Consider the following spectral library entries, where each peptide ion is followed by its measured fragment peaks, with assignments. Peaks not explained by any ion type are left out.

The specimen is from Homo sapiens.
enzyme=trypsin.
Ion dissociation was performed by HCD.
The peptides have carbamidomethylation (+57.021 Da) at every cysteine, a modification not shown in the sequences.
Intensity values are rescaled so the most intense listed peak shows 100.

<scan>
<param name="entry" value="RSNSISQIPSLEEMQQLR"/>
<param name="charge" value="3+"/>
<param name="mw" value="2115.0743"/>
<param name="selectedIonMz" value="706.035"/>
<msms>
<p MZ="1230.610" intensity="94" annotation="y10"/>
<p MZ="1133.553" intensity="21" annotation="y9"/>
<p MZ="1046.523" intensity="9" annotation="y8"/>
<p MZ="933.451" intensity="35" annotation="y7"/>
<p MZ="886.474" intensity="73" annotation="b8"/>
<p MZ="858.480" intensity="57" annotation="a8"/>
<p MZ="804.399" intensity="24" annotation="y6"/>
<p MZ="773.390" intensity="100" annotation="b7"/>
<p MZ="675.358" intensity="17" annotation="y5"/>
<p MZ="615.812" intensity="55" annotation="y10^2+"/>
<p MZ="558.296" intensity="17" annotation="b5"/>
<p MZ="544.319" intensity="14" annotation="y4"/>
<p MZ="445.216" intensity="22" annotation="b4"/>
<p MZ="416.263" intensity="15" annotation="y3"/>
<p MZ="387.202" intensity="12" annotation="b7^2+"/>
<p MZ="323.170" intensity="8" annotation="b6^2+"/>
<p MZ="279.654" intensity="8" annotation="b5^2+"/>
<p MZ="185.092" intensity="26" annotation="int(PS)"/>
<p MZ="175.119" intensity="37" annotation="y1"/>
<p MZ="157.097" intensity="15" annotation="int(PS-CO)"/>
<p MZ="104.053" intensity="15" annotation="imm(M)"/>
<p MZ="102.056" intensity="15" annotation="imm(E)"/>
<p MZ="101.071" intensity="24" annotation="imm(Q)"/>
</msms>
</scan>
Match confidence: confident

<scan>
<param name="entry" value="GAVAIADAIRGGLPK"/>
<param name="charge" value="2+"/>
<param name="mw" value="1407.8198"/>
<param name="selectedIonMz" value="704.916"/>
<msms>
<p MZ="1181.699" intensity="32" annotation="y12"/>
<p MZ="1165.663" intensity="37" annotation="b13"/>
<p MZ="1110.658" intensity="35" annotation="y11"/>
<p MZ="997.576" intensity="100" annotation="y10"/>
<p MZ="926.543" intensity="27" annotation="y9"/>
<p MZ="811.522" intensity="13" annotation="y8"/>
<p MZ="640.886" intensity="15" annotation="y13^2+"/>
<p MZ="591.353" intensity="24" annotation="y12^2+"/>
<p MZ="555.833" intensity="14" annotation="y11^2+"/>
<p MZ="412.260" intensity="10" annotation="b5"/>
<p MZ="325.186" intensity="12" annotation="int(GGLP)"/>
<p MZ="299.171" intensity="78" annotation="b4"/>
<p MZ="271.175" intensity="9" annotation="a4"/>
<p MZ="268.166" intensity="7" annotation="int(GLP)"/>
<p MZ="244.166" intensity="48" annotation="y2"/>
<p MZ="228.134" intensity="68" annotation="b3"/>
<p MZ="147.112" intensity="10" annotation="y1"/>
</msms>
</scan>
Match confidence: confident

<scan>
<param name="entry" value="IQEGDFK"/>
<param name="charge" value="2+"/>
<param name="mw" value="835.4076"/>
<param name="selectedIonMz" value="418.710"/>
<msms>
<p MZ="723.331" intensity="35" annotation="y6"/>
<p MZ="706.305" intensity="76" annotation="y6-NH3"/>
<p MZ="595.271" intensity="79" annotation="y5"/>
<p MZ="577.263" intensity="22" annotation="y5-H2O"/>
<p MZ="466.228" intensity="26" annotation="y4"/>
<p MZ="430.156" intensity="12" annotation="int(QEGD)"/>
<p MZ="409.210" intensity="5" annotation="y3"/>
<p MZ="353.159" intensity="6" annotation="y6-H2O^2+"/>
<p MZ="302.096" intensity="6" annotation="int(EGD)"/>
<p MZ="294.181" intensity="100" annotation="y2"/>
<p MZ="284.087" intensity="6" annotation="int(EGD-H2O)"/>
<p MZ="276.169" intensity="14" annotation="y2-H2O"/>
<p MZ="242.150" intensity="34" annotation="b2"/>
<p MZ="225.124" intensity="24" annotation="b2-NH3"/>
<p MZ="147.112" intensity="30" annotation="y1"/>
<p MZ="130.086" intensity="13" annotation="y1-NH3"/>
<p MZ="129.102" intensity="29" annotation="y1-H2O"/>
<p MZ="120.081" intensity="19" annotation="imm(F)"/>
</msms>
</scan>
Match confidence: confident